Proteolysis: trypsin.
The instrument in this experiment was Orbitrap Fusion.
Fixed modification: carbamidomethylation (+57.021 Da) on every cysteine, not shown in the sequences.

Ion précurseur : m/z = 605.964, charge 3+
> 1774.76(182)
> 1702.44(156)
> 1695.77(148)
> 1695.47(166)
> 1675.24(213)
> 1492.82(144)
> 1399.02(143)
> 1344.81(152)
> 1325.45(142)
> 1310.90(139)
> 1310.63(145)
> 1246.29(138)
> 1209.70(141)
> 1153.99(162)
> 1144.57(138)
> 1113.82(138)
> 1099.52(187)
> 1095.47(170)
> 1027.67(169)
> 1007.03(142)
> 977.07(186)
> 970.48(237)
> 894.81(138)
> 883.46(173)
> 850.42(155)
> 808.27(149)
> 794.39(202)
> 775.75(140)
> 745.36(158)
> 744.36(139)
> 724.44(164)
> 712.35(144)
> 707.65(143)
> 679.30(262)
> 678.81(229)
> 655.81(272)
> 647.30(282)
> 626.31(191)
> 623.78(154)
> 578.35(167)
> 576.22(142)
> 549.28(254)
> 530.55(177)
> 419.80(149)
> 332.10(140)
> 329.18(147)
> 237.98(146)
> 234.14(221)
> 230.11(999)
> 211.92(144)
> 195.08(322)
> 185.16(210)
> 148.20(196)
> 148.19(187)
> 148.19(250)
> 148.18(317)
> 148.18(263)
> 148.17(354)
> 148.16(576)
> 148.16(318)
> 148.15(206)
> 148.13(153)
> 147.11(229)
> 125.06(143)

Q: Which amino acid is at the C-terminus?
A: Residue: lysine (K).

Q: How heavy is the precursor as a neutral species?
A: From (m/z − 1.00728) × 3 we get 1814.870 Da.

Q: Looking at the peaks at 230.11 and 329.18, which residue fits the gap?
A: The two peaks differ by 99.07; this matches valine (V), residue mass 99.07.

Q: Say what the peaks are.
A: 147.11 -> y1+ +K | 234.14 -> y2+ +S | 626.31 -> y6+ | 883.46 -> y8+ +EK | 970.48 -> y9+ +S | 1099.52 -> y10+ +E | 623.78 -> y11++ +M(ox) | 744.36 -> y13++ +IQ | 230.11 -> b2+ +TQ | 329.18 -> b3+ +V | 1310.63 -> y12-CH4SO+ | 678.81 -> y12-H2O++ | 679.30 -> y12-NH3++ | 712.35 -> y13-CH4SO++

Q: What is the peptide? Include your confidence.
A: TQVIQM(ox)ESEKGSTFSK (firm)

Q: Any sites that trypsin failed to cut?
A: Yes; the enzyme missed 1, after K10.

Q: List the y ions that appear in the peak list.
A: y1, y2, y6, y8, y9, y10, y11 and y13.